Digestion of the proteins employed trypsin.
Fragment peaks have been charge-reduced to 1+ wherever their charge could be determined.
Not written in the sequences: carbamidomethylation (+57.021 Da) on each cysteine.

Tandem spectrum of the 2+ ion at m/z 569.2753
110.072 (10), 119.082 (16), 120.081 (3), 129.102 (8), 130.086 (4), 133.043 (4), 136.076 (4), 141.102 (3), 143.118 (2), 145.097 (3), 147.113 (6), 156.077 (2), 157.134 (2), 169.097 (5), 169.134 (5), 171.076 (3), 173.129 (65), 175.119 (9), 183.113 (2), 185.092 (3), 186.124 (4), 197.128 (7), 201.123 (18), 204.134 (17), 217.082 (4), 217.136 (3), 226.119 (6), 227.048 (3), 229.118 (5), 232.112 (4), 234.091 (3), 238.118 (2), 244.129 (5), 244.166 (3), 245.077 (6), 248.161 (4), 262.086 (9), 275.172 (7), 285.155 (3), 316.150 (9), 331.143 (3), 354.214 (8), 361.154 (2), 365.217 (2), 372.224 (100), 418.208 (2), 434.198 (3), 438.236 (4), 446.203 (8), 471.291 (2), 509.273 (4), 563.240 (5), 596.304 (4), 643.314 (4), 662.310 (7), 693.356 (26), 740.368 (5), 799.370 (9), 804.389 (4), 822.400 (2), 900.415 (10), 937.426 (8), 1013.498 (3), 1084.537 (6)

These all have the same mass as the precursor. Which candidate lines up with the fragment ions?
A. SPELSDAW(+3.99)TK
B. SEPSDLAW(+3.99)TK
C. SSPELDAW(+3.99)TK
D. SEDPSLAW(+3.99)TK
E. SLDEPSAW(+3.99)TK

E fits best. b and y ions matched in the spectrum: 5 for A, 5 for B, 4 for C, 5 for D and 10 for E.

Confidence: strong, 90%
Marked peaks: 147.113 = y1+, 248.161 = y2+, 438.236 = y3+, 509.273 = y4+, 596.304 = y5+, 693.356 = y6+, 822.400 = y7+, 937.426 = y8+, 201.123 = b2+, 316.150 = b3+, 129.102 = y1-H2O+, 130.086 = y1-NH3+, 804.389 = y7-H2O+, 183.113 = b2-H2O+, 173.129 = a2+, 446.203 = int PSAW(+3.99)